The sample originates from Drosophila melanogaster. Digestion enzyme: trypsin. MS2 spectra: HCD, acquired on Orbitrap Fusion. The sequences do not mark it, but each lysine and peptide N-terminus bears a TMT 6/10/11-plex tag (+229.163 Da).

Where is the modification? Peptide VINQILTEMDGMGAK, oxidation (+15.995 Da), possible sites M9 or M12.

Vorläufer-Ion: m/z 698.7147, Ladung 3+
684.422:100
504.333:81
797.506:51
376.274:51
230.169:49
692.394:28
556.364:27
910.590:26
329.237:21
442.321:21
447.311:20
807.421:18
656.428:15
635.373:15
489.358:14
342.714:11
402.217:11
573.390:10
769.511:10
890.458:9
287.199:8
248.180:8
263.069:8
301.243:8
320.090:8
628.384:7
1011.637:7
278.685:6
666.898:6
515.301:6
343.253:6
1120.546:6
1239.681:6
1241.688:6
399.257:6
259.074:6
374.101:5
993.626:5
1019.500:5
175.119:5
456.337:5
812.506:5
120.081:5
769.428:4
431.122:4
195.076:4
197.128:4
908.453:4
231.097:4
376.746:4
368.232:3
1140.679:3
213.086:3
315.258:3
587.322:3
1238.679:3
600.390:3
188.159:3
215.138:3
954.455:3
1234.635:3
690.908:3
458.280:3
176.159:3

Modified at M9: VINQILTEM[Oxidation]DGMGAK. A modification at M9 accounts for y4 at 635.373, y5 at 692.394 and y6 at 807.421, whereas one at M12 does not.

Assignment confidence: confident
Annotated peaks: 684.422 b4, 504.333 y3, 797.506 b5, 376.274 y1, 230.169 intact tag, 692.394 y5, 556.364 b3, 910.590 b6, 329.237 b1, 442.321 b2, 447.311 y2, 807.421 y6, 656.428 a4, 635.373 y4, 769.511 a5, 890.458 y7-64, 263.069 M[Oxidation]D internal, 301.243 a1, 320.090 M[Oxidation]DG internal, 1011.637 b7, 1120.546 y9-64, 993.626 b7-18, 1019.500 y8-64, 197.128 LT-18 internal, 231.097 TE internal, 1140.679 b8, 213.086 TE-18 internal, 215.138 LT internal, 954.455 y7